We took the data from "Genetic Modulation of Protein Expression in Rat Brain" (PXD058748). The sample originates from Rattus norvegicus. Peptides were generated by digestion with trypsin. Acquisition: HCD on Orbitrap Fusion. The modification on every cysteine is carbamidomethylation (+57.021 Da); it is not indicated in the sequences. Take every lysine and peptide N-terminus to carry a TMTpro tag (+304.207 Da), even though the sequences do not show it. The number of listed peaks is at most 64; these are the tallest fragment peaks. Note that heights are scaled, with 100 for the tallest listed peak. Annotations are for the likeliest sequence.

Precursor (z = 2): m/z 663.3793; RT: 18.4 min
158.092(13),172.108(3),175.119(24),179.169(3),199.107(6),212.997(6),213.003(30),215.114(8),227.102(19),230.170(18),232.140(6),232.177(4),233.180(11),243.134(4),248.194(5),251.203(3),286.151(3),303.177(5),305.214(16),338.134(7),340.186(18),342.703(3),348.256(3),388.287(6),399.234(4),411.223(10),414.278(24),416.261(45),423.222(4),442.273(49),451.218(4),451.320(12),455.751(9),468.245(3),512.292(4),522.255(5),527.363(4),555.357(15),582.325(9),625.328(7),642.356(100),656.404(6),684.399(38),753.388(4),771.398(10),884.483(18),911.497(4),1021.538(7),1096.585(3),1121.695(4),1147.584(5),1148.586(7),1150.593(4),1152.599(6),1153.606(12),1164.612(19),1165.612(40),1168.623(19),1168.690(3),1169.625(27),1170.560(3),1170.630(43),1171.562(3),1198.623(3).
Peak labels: 175.119 (y1 +R); 232.140 (y2 +G); 303.177 (y3 +A); 416.261 (y4 +L); 642.356 (y6 +PE); 771.398 (y7 +E); 884.483 (y8 +I); 442.273 (b1 +H); 555.357 (b2 +I); 684.399 (b3 +E); 455.751 (b5(2+) +PE); 512.292 (b6(2+) +L); 158.092 (y1-NH3); 215.114 (y2-NH3); 286.151 (y3-NH3); 399.234 (y4-NH3); 625.328 (y6-NH3); 753.388 (y7-H2O); 414.278 (a1); 527.363 (a2); 656.404 (a3); 199.107 (internal-EP-CO); 227.102 (internal-EP); 243.134 (internal-IE); 340.186 (internal-IEP); 411.223 (internal-PELA); 468.245 (internal-PELAG); 305.214 (intact tag)
Candidates, best first: {"HIEPELAGR": "99%"}
Chemical formula: C52[13C]7H97N15[15N]2O17; Monoisotopic mass: 1324.7424 Da; Intensity explained: 58%; Backbone bonds with an ion: 7 of 8; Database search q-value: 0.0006; Observed mass: 1324.744 Da; Residues whose order the peaks leave open: P4-E5